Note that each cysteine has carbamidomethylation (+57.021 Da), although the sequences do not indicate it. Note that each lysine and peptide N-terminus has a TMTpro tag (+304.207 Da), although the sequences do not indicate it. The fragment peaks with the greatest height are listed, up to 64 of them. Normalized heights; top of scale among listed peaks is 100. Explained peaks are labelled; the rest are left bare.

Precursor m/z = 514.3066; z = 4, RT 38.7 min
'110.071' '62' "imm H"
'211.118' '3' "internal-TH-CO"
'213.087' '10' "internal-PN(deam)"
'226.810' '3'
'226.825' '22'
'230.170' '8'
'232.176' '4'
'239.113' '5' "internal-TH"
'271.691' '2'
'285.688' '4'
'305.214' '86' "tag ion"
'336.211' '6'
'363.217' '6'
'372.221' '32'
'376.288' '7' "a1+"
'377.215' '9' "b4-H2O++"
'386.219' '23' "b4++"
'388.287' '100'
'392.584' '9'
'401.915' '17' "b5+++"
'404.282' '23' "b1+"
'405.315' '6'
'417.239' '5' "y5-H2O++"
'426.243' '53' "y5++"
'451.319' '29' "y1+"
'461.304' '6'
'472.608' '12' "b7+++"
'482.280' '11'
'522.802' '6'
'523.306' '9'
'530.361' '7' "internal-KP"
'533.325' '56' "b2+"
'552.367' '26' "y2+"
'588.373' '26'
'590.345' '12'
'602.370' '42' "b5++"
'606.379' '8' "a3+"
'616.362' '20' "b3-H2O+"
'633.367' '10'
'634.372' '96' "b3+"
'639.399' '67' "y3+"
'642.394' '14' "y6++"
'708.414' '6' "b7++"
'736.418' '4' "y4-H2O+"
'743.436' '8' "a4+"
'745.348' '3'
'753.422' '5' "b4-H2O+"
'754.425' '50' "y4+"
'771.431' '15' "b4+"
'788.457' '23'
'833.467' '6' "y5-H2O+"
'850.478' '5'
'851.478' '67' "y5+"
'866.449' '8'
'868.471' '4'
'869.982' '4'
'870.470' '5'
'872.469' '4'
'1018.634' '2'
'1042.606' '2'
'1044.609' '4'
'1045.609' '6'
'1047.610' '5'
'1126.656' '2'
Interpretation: VETHKPN(deam)STK
How sure: secure, 99%
Elemental formula: C72[13C]21H155N17[15N]6O27 | Bond coverage: 9 of 9 | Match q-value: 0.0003 | From protein: A rare lipoprotein A (rlpA, Q6MI39) | Residues: 131-140 | Organism: Bdellovibrio bacteriovorus | Stretches of unproven order: none

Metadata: The digestion used trypsin. For these measurements the instrument was Orbitrap Fusion Lumos.